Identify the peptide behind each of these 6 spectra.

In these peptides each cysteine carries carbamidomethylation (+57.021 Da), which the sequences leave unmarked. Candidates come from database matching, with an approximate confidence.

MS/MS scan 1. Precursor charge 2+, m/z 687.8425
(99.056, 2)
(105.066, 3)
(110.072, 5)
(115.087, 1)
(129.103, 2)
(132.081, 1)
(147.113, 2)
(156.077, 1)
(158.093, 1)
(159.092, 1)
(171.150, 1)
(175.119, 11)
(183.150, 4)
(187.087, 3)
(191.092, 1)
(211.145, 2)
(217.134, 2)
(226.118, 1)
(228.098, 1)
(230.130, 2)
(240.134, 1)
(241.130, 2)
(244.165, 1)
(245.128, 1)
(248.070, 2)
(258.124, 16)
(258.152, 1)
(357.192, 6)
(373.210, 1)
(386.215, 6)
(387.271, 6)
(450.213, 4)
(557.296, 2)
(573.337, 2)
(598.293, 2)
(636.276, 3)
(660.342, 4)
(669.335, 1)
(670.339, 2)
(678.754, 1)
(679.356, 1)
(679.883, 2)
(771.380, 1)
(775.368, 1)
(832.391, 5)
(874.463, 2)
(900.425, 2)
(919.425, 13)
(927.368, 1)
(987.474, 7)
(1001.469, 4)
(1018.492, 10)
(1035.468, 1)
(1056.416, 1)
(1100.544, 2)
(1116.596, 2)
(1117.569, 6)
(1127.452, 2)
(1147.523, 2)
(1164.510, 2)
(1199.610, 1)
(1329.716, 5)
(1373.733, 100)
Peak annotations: 175.12 -> y1, 660.34 -> y7, 775.37 -> y8, 832.39 -> y9, 919.43 -> y10, 1018.49 -> y11, 1117.57 -> y12, 258.12 -> b2, 357.19 -> b3, 1001.47 -> b10, 158.09 -> y1-NH3, 1100.54 -> y12-NH3, 230.13 -> a2, 159.09 -> W immonium
Rank 1: AWVVSGDSQAGAAR - very high
Modified residues: none
Monoisotopic mass: 1373.6688 Da
Share of listed intensity explained: 29%
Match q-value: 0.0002
Protein's organism: Streptomyces rimosus

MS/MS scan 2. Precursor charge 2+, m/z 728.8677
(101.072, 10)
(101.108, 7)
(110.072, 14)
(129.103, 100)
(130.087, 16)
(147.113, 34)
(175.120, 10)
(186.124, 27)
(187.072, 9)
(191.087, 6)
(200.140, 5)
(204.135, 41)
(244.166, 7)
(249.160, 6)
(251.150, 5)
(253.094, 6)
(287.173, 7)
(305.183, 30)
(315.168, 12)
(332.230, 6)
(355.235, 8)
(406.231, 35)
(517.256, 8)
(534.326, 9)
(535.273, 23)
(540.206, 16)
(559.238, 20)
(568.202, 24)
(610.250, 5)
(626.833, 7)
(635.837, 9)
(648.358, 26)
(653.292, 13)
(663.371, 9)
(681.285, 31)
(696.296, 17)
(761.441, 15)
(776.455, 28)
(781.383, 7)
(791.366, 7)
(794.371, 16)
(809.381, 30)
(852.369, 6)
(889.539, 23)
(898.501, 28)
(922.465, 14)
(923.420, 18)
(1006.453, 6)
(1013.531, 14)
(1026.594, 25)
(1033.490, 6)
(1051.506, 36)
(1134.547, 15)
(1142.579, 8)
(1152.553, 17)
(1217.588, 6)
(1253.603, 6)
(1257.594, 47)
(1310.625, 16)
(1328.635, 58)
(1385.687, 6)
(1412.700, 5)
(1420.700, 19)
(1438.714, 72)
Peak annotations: 147.11 -> y1, 204.14 -> y2, 305.18 -> y3, 406.23 -> y4, 535.27 -> y5, 648.36 -> y6, 761.44 -> y7, 898.50 -> y8, 1013.53 -> y9, 1142.58 -> y10, 1257.59 -> y11, 1328.64 -> y12, 200.14 -> b2, 315.17 -> b3, 559.24 -> b5, 696.30 -> b6, 809.38 -> b7, 922.47 -> b8, 1051.51 -> b9, 1152.55 -> b10, 1253.60 -> b11, 1310.63 -> b12, 129.10 -> y1-H2O, 130.09 -> y1-NH3, 186.12 -> y2-H2O, 791.37 -> b7-H2O, 1033.49 -> b9-H2O, 1134.55 -> b10-H2O, 101.11 -> a1, 287.17 -> a3, 781.38 -> a7, 187.07 -> int AD, 251.15 -> int HL, 253.09 -> int DH, 110.07 -> H immonium
Rank 1: KADEDHLLETTGK - very high
Modified residues: none
Monoisotopic mass: 1455.7205 Da
Share of listed intensity explained: 65%
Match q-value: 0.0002
Protein's organism: Streptomyces rimosus

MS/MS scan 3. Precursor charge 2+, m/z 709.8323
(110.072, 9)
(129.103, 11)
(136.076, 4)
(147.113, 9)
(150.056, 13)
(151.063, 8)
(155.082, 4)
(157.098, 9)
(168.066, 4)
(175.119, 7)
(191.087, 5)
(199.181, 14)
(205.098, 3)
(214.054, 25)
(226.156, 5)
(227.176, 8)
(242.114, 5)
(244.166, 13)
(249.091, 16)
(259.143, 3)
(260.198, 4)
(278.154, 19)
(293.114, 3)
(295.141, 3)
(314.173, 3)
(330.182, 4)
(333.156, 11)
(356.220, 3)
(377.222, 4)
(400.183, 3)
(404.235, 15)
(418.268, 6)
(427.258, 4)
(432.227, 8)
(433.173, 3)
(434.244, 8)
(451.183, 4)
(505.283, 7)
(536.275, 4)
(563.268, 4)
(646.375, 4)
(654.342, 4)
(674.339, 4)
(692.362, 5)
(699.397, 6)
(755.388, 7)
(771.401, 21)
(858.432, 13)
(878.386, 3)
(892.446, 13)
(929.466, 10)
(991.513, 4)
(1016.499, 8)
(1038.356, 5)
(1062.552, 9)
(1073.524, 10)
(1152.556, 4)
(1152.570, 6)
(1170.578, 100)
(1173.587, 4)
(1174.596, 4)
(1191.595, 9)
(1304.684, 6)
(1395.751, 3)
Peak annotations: 175.12 -> y1, 771.40 -> y6, 858.43 -> y7, 929.47 -> y8, 1016.50 -> y9, 1073.52 -> y10, 1170.58 -> y11, 249.09 -> b2, 1152.57 -> y11-H2O, 242.11 -> int PGS, 400.18 -> int PGSAS
Rank 1: TM[+15.9949]PGSASPEEQLR - very high
Modified residues: oxidation on M2
Monoisotopic mass: 1417.6507 Da
Share of listed intensity explained: 36%
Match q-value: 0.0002
Protein's organism: Streptomyces rimosus

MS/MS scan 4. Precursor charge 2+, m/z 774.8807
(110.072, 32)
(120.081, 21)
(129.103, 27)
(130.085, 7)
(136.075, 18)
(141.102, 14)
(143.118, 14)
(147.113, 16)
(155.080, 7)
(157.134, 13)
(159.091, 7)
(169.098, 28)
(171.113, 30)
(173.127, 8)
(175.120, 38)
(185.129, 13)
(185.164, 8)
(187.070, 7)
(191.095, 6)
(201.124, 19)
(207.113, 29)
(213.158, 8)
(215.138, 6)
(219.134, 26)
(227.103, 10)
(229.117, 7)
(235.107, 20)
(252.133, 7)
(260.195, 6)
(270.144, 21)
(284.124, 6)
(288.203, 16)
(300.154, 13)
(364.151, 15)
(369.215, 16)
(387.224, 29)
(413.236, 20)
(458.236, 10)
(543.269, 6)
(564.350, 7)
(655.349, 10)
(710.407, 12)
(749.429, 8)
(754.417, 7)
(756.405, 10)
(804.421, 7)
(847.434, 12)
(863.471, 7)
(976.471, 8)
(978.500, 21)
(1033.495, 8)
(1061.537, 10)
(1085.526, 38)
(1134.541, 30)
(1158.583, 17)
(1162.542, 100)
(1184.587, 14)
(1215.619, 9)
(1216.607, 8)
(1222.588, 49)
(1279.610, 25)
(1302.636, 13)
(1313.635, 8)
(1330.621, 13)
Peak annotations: 219.13 -> y2, 387.22 -> y4, 458.24 -> b4, 847.43 -> b7, 976.47 -> b8, 1033.50 -> b9, 1162.54 -> b10, 1330.62 -> b12, 201.12 -> y2-H2O, 369.22 -> y4-H2O, 1134.54 -> a10, 1302.64 -> a12, 252.13 -> int PAT-H2O, 270.14 -> int PAT, 284.12 -> int GEP, 120.08 -> F immonium
Rank 1: VRSDLFEEGEPATV - high
Modified residues: none
Monoisotopic mass: 1547.7468 Da
Share of listed intensity explained: 32%
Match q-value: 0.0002
Protein's organism: Streptomyces rimosus

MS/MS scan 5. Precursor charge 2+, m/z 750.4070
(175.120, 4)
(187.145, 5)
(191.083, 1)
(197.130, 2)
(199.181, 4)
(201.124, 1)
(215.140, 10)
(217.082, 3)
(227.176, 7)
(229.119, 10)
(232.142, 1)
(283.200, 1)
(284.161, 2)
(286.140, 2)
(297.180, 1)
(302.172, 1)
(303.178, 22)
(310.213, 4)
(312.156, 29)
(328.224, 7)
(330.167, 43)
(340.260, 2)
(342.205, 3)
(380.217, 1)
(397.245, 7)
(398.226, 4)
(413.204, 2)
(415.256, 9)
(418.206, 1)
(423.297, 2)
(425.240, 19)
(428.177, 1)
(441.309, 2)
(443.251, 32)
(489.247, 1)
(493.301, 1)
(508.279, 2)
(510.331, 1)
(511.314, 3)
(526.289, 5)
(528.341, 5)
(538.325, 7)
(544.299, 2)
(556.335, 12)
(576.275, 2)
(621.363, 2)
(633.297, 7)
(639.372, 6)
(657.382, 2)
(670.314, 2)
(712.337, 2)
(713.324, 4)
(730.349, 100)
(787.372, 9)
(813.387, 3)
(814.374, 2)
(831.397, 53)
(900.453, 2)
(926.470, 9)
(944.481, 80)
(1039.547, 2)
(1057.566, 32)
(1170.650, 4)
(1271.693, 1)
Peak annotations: 175.12 -> y1, 232.14 -> y2, 303.18 -> y3, 418.21 -> y4, 489.25 -> y5, 576.28 -> y6, 633.30 -> y7, 730.35 -> y8, 831.40 -> y9, 944.48 -> y10, 1057.57 -> y11, 1170.65 -> y12, 1271.69 -> y13, 229.12 -> b2, 330.17 -> b3, 443.25 -> b4, 556.34 -> b5, 712.34 -> y8-H2O, 713.32 -> y8-NH3, 813.39 -> y9-H2O, 814.37 -> y9-NH3, 926.47 -> y10-H2O, 1039.55 -> y11-H2O, 312.16 -> b3-H2O, 425.24 -> b4-H2O, 538.33 -> b5-H2O, 201.12 -> a2, 302.17 -> a3, 415.26 -> a4, 528.34 -> a5, 187.15 -> int TL-CO, 197.13 -> int TL-H2O, 199.18 -> int LI-CO, 215.14 -> int TL, 217.08 -> int DT, 227.18 -> int LI, 310.21 -> int TLI-H2O, 328.22 -> int TLI, 340.26 -> int LIL, 428.18 -> int PGSAD, 441.31 -> int TLIL
Rank 1: IDTLILTPGSADAGR - very high
Modified residues: none
Monoisotopic mass: 1498.7991 Da
Share of listed intensity explained: 89%
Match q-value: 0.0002
Protein's organism: Streptomyces rimosus

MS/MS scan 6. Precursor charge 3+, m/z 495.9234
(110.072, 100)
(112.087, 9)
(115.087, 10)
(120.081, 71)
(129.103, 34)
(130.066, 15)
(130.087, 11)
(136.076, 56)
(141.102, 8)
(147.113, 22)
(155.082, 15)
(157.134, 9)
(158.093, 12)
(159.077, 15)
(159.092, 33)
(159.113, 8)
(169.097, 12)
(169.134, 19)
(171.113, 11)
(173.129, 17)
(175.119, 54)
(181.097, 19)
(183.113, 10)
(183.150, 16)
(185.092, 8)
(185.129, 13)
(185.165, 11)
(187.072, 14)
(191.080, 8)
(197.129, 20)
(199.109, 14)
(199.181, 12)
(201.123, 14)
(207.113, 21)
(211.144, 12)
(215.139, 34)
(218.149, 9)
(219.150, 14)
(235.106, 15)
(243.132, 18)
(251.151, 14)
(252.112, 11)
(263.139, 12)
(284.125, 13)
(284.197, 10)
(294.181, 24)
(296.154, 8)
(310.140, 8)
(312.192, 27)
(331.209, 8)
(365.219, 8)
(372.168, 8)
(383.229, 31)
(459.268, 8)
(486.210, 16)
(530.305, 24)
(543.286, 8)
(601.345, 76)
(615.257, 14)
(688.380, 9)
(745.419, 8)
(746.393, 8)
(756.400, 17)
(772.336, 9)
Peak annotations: 175.12 -> y1, 331.21 -> y3, 459.27 -> y4, 530.31 -> y5, 601.35 -> y6, 772.34 -> b7, 158.09 -> y1-NH3, 112.09 -> R-NH3 immonium, 159.09 -> W immonium
Rank 1: SNQAANWLAAQGVR - very high
Modified residues: none
Monoisotopic mass: 1484.7484 Da
Share of listed intensity explained: 19%
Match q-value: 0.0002
Protein's organism: Streptomyces rimosus

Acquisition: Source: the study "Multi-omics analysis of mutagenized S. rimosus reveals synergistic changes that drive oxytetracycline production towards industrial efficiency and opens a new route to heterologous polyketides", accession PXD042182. Sample organism: Streptomyces rimosus subsp. rimosus. For digestion, trypsin was used. For these measurements the instrument was Q Exactive HF. Multiply charged fragments may be listed at their singly charged m/z, since the data were charge-deconvoluted.